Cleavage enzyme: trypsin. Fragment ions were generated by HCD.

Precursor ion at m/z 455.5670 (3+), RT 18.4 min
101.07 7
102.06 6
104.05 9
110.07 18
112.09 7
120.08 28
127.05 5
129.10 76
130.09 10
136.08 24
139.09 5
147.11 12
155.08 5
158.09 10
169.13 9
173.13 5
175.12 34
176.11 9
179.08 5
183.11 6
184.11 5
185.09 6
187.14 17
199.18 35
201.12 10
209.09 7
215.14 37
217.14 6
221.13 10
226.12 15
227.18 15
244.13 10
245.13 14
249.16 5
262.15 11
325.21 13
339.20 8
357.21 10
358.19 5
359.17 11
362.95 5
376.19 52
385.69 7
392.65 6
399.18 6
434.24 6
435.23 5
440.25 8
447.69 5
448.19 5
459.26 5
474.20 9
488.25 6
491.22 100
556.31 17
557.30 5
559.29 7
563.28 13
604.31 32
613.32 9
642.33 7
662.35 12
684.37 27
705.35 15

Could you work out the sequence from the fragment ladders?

With m/z 455.5670 and charge 3+, the precursor has a neutral mass of 1363.679 Da.

The y series goes from the C-terminus, and its starting value is water plus a proton (19.018):
y1 175.12: +156.10 = R
y2 262.15: +87.03 = S
y3 376.19: +114.04 = N
y4 491.22: +115.03 = D
y5 604.31: +113.09 = L/I
y6 705.35: +101.04 = T
Mass difference, last y ion to MH+: 659.34 = a gap, not read here

b ladder, starting at 1.007 for a proton, read from the N-terminus:
b2 244.13: +243.12 = a gap that could be D + K, or R + S
b3 357.21: +113.08 = L/I
b4 488.25: +131.04 = M
b5 559.29: +71.04 = A

Joining the ladders at b 559.29 and y 705.35: 101.05 = T

Sequence with mass gaps: <243.12>LMATTLDNSR. Any L could be I.

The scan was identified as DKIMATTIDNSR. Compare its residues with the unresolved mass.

243.12: DK, 243.122 by calculation
Peptide mass: 1363.677 Da (calculated).

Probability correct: 0.99
Peak assignments:
175.12: y1+ +R
262.15: y2+ +S
376.19: y3+ +N
491.22: y4+ +D
604.31: y5+ +I
705.35: y6+ +T
244.13: b2+ +DK
357.21: b3+ +I
488.25: b4+ +M
559.29: b5+ +A
158.09: y1-NH3+
359.17: y3-NH3+
474.20: y4-NH3+
226.12: b2-H2O+
339.20: b3-H2O+
642.33: b6-H2O+
104.05: imm M
112.09: imm R-NH3